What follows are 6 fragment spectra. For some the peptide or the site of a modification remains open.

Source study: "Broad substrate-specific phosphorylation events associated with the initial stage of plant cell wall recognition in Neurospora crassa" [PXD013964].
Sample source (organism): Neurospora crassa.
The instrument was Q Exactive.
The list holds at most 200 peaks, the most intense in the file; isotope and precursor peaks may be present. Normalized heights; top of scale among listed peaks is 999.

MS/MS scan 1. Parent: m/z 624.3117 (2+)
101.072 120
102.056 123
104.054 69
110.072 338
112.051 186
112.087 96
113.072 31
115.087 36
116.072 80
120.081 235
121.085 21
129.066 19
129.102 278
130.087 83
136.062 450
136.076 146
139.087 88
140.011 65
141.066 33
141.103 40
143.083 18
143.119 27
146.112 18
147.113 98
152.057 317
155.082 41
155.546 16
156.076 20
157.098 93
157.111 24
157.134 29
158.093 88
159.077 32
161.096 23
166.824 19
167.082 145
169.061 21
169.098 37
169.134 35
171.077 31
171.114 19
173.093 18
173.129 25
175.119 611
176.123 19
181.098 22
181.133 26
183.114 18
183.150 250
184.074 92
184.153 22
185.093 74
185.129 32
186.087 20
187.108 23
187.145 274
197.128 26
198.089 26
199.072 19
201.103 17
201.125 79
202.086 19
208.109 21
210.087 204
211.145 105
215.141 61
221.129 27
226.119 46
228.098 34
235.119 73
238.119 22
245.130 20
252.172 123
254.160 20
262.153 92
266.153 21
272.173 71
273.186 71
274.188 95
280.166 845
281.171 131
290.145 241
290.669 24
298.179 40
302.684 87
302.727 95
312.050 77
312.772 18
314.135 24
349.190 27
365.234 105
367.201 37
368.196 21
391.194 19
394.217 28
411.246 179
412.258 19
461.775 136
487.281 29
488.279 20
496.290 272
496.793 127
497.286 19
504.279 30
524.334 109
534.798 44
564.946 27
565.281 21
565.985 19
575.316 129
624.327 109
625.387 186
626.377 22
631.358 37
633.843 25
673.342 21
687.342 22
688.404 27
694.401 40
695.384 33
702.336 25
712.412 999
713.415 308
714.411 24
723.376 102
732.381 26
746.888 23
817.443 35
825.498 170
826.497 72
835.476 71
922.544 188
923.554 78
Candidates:
1) ASS[Phospho]PLSTLHVR (0.98)
Modified residues: phosphorylation on S3; Precursor error: +1.4 ppm
Annotation: 110.072 imm H, 112.087 imm R-NH3, 141.066 b2-H2O, 157.111 y1-H2O, 158.093 y1-NH3, 159.077 b2, 175.119 y1, 176.123 y1+i, 228.098 b3-H3PO4, 274.188 y2, 280.166 internal PLS-H2O, 281.171 internal PLS-H2O+i, 298.179 internal PLS, 394.217 y3-NH3, 411.246 y3, 461.775 y8²⁺, 496.290 y9-H3PO4²⁺, 496.793 y9-H3PO4²⁺+i, 497.286 y9-H3PO4²⁺+2i, 524.334 y4, 575.316 precursor-H3PO4²⁺, 694.401 y6-H2O, 695.384 y6-NH3, 712.412 y6, 713.415 y6+i, 714.411 y6+2i, 825.498 y7, 826.497 y7+i, 922.544 y8, 923.554 y8+i

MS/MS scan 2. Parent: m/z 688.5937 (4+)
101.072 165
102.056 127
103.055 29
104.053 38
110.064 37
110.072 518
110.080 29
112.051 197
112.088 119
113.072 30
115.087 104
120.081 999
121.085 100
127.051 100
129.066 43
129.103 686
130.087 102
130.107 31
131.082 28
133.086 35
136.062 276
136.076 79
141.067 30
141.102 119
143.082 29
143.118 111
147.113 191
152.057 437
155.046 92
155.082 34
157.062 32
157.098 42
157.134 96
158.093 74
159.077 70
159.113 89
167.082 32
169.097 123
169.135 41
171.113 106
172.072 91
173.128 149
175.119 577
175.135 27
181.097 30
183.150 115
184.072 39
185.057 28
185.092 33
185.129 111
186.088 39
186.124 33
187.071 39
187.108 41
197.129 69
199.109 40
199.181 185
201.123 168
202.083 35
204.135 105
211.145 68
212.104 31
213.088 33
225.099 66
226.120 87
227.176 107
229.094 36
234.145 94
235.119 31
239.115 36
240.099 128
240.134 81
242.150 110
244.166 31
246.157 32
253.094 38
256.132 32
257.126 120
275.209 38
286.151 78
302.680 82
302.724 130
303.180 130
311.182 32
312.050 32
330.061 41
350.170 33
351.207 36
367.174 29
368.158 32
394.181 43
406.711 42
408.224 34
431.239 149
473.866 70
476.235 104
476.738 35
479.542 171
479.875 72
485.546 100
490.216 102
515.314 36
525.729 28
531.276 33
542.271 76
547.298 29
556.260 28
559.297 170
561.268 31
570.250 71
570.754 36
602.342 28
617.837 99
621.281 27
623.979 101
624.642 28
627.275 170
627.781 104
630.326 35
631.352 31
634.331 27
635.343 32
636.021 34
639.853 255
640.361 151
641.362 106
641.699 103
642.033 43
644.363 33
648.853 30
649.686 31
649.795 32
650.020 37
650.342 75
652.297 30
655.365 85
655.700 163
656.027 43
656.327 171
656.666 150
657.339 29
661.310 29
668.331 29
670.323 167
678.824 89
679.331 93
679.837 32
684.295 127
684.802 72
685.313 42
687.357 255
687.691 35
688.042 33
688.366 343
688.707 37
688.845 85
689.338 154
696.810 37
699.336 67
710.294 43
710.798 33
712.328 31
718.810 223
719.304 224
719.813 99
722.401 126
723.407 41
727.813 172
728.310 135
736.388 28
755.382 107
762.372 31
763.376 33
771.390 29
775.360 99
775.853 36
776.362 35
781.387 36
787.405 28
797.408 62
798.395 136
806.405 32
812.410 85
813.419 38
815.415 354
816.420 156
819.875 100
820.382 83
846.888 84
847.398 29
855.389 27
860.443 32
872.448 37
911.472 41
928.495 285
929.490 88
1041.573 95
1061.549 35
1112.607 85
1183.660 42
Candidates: no peptide assigned

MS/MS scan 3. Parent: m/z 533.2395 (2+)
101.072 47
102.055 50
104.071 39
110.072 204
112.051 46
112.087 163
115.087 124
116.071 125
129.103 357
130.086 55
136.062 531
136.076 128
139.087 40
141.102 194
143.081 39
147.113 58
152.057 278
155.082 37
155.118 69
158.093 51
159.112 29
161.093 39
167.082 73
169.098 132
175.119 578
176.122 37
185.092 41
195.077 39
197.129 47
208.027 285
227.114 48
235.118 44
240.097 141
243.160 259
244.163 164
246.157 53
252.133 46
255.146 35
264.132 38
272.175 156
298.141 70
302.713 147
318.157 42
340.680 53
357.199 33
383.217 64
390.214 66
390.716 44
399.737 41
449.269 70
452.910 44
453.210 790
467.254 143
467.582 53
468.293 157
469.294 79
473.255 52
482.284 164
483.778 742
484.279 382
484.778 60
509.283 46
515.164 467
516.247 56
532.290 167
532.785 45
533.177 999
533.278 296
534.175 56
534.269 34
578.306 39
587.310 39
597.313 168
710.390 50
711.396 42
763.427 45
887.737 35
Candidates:
1) S[Phospho]TSLDVHAR (0.50)
2) STS[Phospho]LDVHAR (0.35)
3) ST[Phospho]SLDVHAR (0.15)
These differ only in where the modification sits.
Annotation for the first candidate: 110.072 imm H, 112.087 imm R-NH3, 158.093 y1-NH3, 175.119 y1, 176.122 y1+i, 246.157 y2, 383.217 y3, 390.214 y7-H2O²⁺, 390.716 y7-H2O²⁺+i, 482.284 y4, 597.313 y5, 710.390 y6, 711.396 y6+i

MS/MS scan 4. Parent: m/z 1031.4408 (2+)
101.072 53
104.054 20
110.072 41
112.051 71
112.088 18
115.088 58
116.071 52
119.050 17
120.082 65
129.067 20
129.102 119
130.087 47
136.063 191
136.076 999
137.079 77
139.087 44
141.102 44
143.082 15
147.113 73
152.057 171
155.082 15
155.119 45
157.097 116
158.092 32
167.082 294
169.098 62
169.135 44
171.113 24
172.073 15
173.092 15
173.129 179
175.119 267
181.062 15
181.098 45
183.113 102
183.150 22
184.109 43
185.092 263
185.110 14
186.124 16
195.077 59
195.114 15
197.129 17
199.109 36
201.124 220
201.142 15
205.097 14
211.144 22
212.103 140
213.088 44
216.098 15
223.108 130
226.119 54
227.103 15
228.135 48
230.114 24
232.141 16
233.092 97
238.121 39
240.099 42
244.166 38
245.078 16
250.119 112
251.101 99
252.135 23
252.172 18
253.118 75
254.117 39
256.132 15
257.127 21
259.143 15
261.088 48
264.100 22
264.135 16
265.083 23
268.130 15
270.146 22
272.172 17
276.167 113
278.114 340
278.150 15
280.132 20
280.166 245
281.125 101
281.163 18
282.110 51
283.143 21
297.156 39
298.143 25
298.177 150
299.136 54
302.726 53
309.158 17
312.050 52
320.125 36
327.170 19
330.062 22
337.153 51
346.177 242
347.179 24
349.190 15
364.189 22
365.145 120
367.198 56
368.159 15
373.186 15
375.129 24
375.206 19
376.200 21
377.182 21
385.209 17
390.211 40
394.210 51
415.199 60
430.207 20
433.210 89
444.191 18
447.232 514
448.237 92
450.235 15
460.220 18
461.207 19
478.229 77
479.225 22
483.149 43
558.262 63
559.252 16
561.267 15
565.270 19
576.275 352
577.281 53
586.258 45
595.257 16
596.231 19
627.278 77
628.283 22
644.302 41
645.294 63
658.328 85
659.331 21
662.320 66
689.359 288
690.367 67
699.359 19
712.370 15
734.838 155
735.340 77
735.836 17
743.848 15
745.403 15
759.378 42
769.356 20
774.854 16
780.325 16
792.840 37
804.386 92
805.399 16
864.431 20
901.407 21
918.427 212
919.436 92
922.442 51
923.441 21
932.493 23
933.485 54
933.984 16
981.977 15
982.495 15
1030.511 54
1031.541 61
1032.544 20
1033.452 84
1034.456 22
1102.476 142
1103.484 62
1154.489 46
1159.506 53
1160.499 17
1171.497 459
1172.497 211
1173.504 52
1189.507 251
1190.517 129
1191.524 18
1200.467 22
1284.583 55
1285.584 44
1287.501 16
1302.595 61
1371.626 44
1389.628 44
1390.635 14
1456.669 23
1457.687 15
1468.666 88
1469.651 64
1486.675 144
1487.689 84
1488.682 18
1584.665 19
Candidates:
1) LSYNPSLSS[Phospho]DNDIEGNTR (0.90)
2) LSYNPSLS[Phospho]SDNDIEGNTR (0.10)
These differ only in where the modification sits.
Modified residues: phosphorylation on S9; Precursor error: -0.9 ppm
Annotation for the first candidate: 112.088 imm R-NH3, 136.076 imm Y, 137.079 imm Y+i, 157.097 internal PS-CO, 158.092 y1-NH3, 167.082 internal PS-H2O, 172.073 internal GN, 173.129 a2, 175.119 y1, 183.113 b2-H2O, 184.109 internal NP-CO, 185.092 internal PS, 185.110 internal NP-CO+i, 201.124 b2, 212.103 internal NP, 216.098 internal NT, 223.108 internal SY-CO, 233.092 internal SY-H2O, 250.119 internal YN-CO, 251.101 internal SY, 259.143 y2-NH3, 276.167 y2, 278.114 internal YN, 280.166 internal PSL-H2O, 281.125 internal NPS-H2O, 298.177 internal PSL, 299.136 internal NPS, 346.177 b3-H2O, 347.179 b3-H2O+i, 364.189 b3, 365.145 internal SYN, 373.186 y3-NH3, 385.209 internal PSLS, 390.211 y3, 430.207 y4-NH3, 447.232 y4, 448.237 y4+i, 450.235 a4, 460.220 b4-H2O, 461.207 b4-NH3, 478.229 b4, 479.225 b4+i, 483.149 internal LSS[Phospho]D, 558.262 b5-NH3, 559.252 y5-NH3, 576.275 y5, 577.281 y5+i, 595.257 y11-H3PO4²⁺, 644.302 b6-H2O, 645.294 b6-NH3, 662.320 b6, 689.359 y6, 690.367 y6+i, 743.848 y14-H3PO4²⁺, 792.840 y14²⁺, 804.386 y7, 805.399 y7+i, 901.407 y8-NH3, 918.427 y8, 919.436 y8+i, 1033.452 y9, 1034.456 y9+i, 1102.476 y10-H3PO4, 1103.484 y10-H3PO4+i, 1189.507 y11-H3PO4, 1190.517 y11-H3PO4+i, 1191.524 y11-H3PO4+2i, 1302.595 y12-H3PO4, 1389.628 y13-H3PO4, 1390.635 y13-H3PO4+i, 1486.675 y14-H3PO4, 1487.689 y14-H3PO4+i, 1488.682 y14-H3PO4+2i, 1584.665 y14

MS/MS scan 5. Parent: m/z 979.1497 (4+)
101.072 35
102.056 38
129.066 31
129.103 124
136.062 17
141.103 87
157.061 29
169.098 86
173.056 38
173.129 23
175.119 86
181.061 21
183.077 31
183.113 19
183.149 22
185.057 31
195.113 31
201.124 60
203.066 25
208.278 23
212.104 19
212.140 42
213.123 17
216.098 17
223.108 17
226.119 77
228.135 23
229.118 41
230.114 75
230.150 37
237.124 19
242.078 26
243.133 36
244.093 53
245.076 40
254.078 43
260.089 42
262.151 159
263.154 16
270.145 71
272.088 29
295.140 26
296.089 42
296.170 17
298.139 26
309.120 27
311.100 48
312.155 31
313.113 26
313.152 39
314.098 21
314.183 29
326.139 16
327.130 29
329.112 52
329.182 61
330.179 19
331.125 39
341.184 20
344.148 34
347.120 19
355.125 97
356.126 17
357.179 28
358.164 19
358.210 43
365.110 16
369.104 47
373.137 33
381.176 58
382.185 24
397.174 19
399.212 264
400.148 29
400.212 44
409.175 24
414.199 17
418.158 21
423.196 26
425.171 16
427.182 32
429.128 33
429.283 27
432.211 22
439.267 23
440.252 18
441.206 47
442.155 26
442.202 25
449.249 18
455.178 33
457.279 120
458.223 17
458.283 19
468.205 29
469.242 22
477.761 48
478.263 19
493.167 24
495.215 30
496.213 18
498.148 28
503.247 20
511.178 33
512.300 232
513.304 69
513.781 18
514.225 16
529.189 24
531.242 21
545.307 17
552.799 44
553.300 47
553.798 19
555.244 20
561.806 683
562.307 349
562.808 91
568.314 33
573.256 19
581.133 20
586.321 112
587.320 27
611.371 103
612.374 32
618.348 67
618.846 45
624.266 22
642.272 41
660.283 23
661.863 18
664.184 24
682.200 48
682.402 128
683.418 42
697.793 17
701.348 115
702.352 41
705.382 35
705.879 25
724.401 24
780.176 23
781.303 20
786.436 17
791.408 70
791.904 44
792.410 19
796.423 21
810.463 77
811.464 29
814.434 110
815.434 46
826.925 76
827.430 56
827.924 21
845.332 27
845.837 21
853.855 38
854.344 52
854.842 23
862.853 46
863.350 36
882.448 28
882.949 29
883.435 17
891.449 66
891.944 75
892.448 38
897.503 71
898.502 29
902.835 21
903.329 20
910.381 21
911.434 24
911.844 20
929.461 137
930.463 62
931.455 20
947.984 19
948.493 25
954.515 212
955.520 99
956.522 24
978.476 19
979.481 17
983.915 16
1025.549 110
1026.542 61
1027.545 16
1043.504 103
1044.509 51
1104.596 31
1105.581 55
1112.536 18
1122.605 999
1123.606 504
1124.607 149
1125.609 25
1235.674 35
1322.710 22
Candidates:
1) KTQVEDLDNS[Phospho]S[Phospho]DDES[Phospho]DIEAGDSSLPAGSQAVIHSR selected as M+1 (0.98)
Modified residues: phosphorylation on S10, phosphorylation on S11 and phosphorylation on S15
Annotation: 101.072 imm Q, 102.056 imm E, 129.066 internal AG, 141.103 internal PA-CO, 169.098 internal PA, 173.056 internal GD, 173.129 internal SL-CO, 175.119 y1, 183.113 internal SL-H2O, 185.057 internal DS-H2O, 201.124 internal SL, 203.066 internal DS, 212.104 internal TQ-H2O, 212.140 b2-H2O, 213.123 b2-NH3, 216.098 internal SQ, 226.119 internal PAG, 228.135 internal QV, 229.118 internal VE, 230.114 internal TQ, 230.150 b2, 242.078 internal GDS-H2O, 243.133 internal IE, 244.093 internal AGD, 245.076 internal ED, 260.089 internal GDS, 262.151 y2, 263.154 y2+i, 313.152 internal PAGS, 326.139 internal VED-H2O, 329.182 internal TQV, 331.125 internal AGDS, 341.184 b3-NH3, 344.148 internal VED, 347.120 internal GDSS, 357.179 internal QVE, 358.164 internal EDL, 358.210 b3, 373.137 internal EAGD, 382.185 y3-NH3, 399.212 y3, 400.212 y3+i, 429.283 a4, 439.267 b4-H2O, 440.252 b4-NH3, 441.206 internal PAGSQ, 442.202 internal PAGSQ+i, 449.249 y8²⁺, 457.279 b4, 458.223 internal TQVE, 458.283 b4+i, 477.761 y9²⁺, 478.263 y9²⁺+i, 512.300 y4, 513.304 y4+i, 552.799 y11-H2O²⁺, 553.300 y11-H2O²⁺+i, 553.798 y11-H2O²⁺+2i, 561.806 y11²⁺, 562.307 y11²⁺+i, 562.808 y11²⁺+2i, 568.314 b5-H2O, 586.321 b5, 587.320 b5+i, 618.348 y12²⁺, 618.846 y12²⁺+i, 661.863 y13²⁺, 682.402 y6, 701.348 b6, 702.352 b6+i, 705.382 y14²⁺, 705.879 y14²⁺+i, 786.436 a7, 791.408 y16²⁺, 791.904 y16²⁺+i, 792.410 y16²⁺+2i, 796.423 b7-H2O, 810.463 y7, 811.464 y7+i, 814.434 b7, 815.434 b7+i, 826.925 y17²⁺, 827.430 y17²⁺+i, 827.924 y17²⁺+2i, 882.448 y18-H2O²⁺, 882.949 y18-H2O²⁺+i, 891.449 y18²⁺, 891.944 y18²⁺+i, 892.448 y18²⁺+2i, 929.461 b8, 930.463 b8+i, 931.455 b8+2i, 947.984 y19²⁺, 948.493 y19²⁺+i, 954.515 y9, 955.520 y9+i, 956.522 y9+2i, 1025.549 y10, 1026.542 y10+i, 1027.545 y10+2i, 1043.504 b9, 1044.509 b9+i, 1104.596 y11-H2O, 1105.581 y11-NH3, 1112.536 b10-H3PO4, 1122.605 y11, 1123.606 y11+i, 1124.607 y11+2i, 1125.609 y11+3i, 1322.710 y13

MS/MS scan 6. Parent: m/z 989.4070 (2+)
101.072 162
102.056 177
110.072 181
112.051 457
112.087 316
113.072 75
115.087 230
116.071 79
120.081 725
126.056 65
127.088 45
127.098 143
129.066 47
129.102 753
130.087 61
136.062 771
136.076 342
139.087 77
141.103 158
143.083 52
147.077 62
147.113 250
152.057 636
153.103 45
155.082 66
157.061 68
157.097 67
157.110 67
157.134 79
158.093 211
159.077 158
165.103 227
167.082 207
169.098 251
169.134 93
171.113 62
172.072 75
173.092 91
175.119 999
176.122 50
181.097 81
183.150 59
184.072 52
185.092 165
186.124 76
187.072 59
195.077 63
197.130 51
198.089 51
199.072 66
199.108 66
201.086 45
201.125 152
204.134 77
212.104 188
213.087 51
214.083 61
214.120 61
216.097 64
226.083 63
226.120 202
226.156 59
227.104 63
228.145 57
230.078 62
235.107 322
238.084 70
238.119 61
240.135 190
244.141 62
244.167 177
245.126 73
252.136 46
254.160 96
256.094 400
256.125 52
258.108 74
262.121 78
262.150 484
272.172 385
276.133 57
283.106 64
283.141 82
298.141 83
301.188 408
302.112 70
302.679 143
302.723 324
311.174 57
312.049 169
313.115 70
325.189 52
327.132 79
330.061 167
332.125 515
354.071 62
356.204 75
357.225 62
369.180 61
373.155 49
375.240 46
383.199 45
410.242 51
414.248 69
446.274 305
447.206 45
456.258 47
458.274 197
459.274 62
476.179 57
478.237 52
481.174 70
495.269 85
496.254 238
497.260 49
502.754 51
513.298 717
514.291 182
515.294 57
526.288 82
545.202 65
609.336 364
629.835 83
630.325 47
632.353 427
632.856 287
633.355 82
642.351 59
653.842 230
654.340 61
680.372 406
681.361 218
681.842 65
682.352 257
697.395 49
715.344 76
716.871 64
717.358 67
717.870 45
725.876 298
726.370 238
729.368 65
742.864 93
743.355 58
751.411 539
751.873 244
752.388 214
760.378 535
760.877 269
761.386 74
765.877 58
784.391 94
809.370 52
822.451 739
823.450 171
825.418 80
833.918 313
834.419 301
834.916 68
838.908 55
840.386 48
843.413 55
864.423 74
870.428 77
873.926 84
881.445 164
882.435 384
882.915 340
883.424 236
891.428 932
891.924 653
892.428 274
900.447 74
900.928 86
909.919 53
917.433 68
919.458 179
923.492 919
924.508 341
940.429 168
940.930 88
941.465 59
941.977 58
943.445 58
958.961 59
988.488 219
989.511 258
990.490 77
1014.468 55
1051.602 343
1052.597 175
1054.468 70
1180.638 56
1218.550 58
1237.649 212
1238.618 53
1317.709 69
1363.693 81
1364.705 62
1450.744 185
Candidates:
1) DFS[Phospho]SGS[Phospho]GEKTAAAYAISR (0.90)
Modified residues: phosphorylation on S3 and phosphorylation on S6; Precursor error: +3.9 ppm
Annotation: 102.056 imm E, 112.087 imm R-NH3, 120.081 imm F, 136.076 imm Y, 157.110 y1-H2O, 158.093 y1-NH3, 175.119 y1, 176.122 y1+i, 214.120 internal AAA, 235.107 a2, 244.141 y2-H2O, 245.126 y2-NH3, 262.150 y2, 301.188 internal KTA, 332.125 b3-H3PO4, 354.071 internal S[Phospho]GE, 357.225 y3-H2O, 375.240 y3, 446.274 y4, 476.179 b5-H3PO4, 526.288 y10²⁺, 609.336 y5, 653.842 y13-H3PO4²⁺, 654.340 y13-H3PO4²⁺+i, 680.372 y6, 682.352 y14-H3PO4²⁺, 725.876 y15-H3PO4²⁺, 726.370 y15-H3PO4²⁺+i, 751.411 y7, 809.370 y16-H3PO4²⁺, 822.451 y8, 823.450 y8+i, 882.915 y17-H3PO4²⁺, 883.424 y17-H3PO4²⁺+i, 923.492 y9, 924.508 y9+i, 940.429 precursor-H3PO4²⁺, 940.930 precursor-H3PO4²⁺+i, 1051.602 y10, 1052.597 y10+i, 1180.638 y11, 1237.649 y12, 1363.693 y14-H3PO4, 1364.705 y14-H3PO4+i, 1450.744 y15-H3PO4